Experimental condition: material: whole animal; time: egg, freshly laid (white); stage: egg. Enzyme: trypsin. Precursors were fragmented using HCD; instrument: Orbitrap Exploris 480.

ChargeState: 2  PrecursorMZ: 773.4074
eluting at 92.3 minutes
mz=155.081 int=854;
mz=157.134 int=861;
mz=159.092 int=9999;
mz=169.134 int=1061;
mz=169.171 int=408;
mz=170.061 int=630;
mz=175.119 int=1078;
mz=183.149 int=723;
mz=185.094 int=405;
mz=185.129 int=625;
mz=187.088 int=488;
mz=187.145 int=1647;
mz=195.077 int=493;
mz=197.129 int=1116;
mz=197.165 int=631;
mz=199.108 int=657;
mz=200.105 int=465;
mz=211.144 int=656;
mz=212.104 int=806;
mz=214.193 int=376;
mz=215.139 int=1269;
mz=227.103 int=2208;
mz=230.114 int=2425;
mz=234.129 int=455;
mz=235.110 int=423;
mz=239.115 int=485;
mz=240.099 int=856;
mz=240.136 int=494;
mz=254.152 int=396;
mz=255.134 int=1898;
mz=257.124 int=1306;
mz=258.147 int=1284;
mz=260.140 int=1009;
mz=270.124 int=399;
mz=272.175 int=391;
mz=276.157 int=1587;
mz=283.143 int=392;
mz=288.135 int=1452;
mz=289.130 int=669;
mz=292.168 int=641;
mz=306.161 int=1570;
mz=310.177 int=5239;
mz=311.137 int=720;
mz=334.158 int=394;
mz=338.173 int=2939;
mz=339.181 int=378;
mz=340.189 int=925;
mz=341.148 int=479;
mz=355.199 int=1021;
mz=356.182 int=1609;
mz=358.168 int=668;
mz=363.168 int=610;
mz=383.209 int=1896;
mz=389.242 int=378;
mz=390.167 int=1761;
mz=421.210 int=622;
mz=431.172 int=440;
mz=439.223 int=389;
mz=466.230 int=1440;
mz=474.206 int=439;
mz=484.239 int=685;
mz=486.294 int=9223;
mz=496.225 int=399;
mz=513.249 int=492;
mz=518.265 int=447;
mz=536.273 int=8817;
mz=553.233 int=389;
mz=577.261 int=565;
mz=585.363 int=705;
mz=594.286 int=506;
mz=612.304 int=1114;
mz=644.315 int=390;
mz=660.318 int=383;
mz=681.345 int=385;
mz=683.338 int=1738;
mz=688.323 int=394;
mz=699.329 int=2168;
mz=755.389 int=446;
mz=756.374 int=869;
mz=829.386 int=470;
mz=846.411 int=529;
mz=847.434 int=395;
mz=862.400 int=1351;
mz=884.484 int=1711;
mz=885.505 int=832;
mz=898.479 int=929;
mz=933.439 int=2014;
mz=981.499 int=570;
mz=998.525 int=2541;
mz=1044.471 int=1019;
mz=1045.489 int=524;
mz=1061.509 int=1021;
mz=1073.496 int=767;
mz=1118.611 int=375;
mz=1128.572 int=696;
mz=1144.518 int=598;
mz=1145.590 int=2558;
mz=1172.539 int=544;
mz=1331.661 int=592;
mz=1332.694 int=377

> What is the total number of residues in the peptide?
Residue count: 13.

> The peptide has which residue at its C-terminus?
Lysine, i.e. K.

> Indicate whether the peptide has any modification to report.
No modifications to list.

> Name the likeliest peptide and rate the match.
ITWFNGQNVPIEK
How sure: near certain

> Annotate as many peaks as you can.
| m/z | ion |
|---|---|
| 276.16 | y2 |
| 389.24 | y3 |
| 486.29 | y4 |
| 585.36 | y5 |
| 884.48 | y8 |
| 998.53 | y9 |
| 1145.59 | y10 |
| 1331.66 | y11 |
| 215.14 | b2 |
| 258.15 | y2-H2O |
| 981.50 | y9-NH3 |
| 1128.57 | y10-NH3 |
| 197.13 | b2-H2O |
| 383.21 | b3-H2O |
| 644.32 | b5-H2O |
| 829.39 | b7-H2O |
| 187.15 | a2 |
| 340.19 | int. PIE |
| 159.09 | Imm-W |

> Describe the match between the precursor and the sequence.
The m/z calculates to 773.4066, so the error is +1.0 ppm.

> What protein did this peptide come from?
Insulin-related peptide binding protein (733013, Q1HPN0), residues 195 to 207.